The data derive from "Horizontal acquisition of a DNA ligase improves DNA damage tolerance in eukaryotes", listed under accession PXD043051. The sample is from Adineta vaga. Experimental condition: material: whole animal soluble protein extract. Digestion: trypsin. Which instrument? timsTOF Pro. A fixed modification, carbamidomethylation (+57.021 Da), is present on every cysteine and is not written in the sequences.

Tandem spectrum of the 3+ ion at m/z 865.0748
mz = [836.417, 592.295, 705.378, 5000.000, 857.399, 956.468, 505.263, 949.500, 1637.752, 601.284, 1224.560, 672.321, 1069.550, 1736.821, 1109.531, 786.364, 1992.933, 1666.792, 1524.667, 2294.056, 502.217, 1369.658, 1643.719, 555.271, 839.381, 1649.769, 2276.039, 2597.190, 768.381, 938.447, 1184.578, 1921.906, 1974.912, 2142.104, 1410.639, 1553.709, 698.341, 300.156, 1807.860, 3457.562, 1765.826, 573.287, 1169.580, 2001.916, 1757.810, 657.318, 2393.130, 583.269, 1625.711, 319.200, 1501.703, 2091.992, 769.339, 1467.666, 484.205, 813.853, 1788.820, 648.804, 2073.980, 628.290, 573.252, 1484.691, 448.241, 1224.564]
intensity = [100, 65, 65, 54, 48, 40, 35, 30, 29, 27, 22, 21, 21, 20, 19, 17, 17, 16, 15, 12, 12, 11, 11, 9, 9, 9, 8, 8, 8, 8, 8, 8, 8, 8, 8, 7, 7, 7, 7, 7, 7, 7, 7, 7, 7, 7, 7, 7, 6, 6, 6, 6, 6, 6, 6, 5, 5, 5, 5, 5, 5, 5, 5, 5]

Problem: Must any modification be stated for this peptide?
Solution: None to report.

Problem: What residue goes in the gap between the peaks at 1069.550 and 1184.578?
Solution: Peak-to-peak difference 115.028; matches aspartate (D), residue mass 115.027.

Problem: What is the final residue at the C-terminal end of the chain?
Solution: K, lysine.

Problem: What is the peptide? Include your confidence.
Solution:
1. AEVSDVANAVLDNADCIMLSGETAK - 0.99

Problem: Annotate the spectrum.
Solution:
  300.16 b3
  319.20 y3
  448.24 y4
  484.21 b5-H2O
  502.22 b5
  505.26 y5
  555.27 y10++
  573.29 a6
  583.27 b6-H2O
  592.30 y6
  601.28 b6
  672.32 b7
  705.38 y7
  769.34 b8-NH3
  786.36 b8
  836.42 y8
  839.38 b9-H2O
  857.40 b9
  938.45 b10-H2O
  949.50 y9
  956.47 b10
  1069.55 b11
  1109.53 y10
  1184.58 b12
  1224.56 y11
  1369.66 b14
  1467.67 b15-NH3
  1484.69 b15
  1524.67 y14
  1637.75 y15
  1736.82 y16
  1757.81 b17
  1807.86 y17
  1921.91 y18
  1974.91 y19-H2O
  1992.93 y19
  2001.92 b19
  2073.98 y20-H2O
  2091.99 y20
  2276.04 y22-H2O
  2294.06 y22
  2393.13 y23